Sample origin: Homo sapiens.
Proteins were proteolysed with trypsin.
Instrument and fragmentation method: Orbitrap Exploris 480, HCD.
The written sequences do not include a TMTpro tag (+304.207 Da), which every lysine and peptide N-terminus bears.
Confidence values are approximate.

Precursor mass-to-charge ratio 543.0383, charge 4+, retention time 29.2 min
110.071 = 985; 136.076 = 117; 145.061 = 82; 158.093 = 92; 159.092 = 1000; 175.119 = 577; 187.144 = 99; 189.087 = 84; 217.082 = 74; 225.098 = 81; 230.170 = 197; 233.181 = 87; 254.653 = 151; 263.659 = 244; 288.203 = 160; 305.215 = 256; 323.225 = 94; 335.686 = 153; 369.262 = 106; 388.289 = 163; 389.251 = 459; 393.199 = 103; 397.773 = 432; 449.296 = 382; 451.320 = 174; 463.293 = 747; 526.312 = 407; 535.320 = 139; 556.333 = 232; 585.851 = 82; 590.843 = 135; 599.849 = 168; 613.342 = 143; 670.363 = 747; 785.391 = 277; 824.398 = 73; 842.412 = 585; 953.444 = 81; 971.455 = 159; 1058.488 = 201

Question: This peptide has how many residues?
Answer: 14 residues.

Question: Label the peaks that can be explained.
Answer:
* 175.119 = y_1 +R
* 288.203 = y_2 +I
* 389.251 = y_3 +T
* 526.312 = y_4 +H
* 263.659 = y_4^2+
* 613.342 = y_5 +S
* 670.363 = y_6 +G
* 335.686 = y_6^2+
* 785.391 = y_7 +N(deam)
* 393.199 = y_7^2+
* 842.412 = y_8 +G
* 971.455 = y_9 +E
* 1058.488 = y_10 +S
* 369.262 = b_1^2+ +K
* 397.773 = b_2^2+ +G
* 463.293 = b_3^2+ +M
* 556.333 = b_4^2+ +W
* 599.849 = b_5^2+ +S
* 158.093 = y_1-NH3
* 254.653 = y_4-H2O^2+
* 824.398 = y_8-H2O
* 953.444 = y_9-H2O
* 590.843 = b_5-H2O^2+
* 145.061 = int. GS
* 189.087 = int. SE-CO
* 217.082 = int. SE
* 225.098 = int. SH
* 110.071 = imm. H
* 159.092 = imm. W
* 305.215 = cleaved tag

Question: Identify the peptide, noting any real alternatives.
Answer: {"KGMWSEGN(deam)GSHTIR": "very high"}

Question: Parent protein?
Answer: Staphylococcal nuclease domain-containing protein 1 (SND1, Q7KZF4), residues 161 to 174.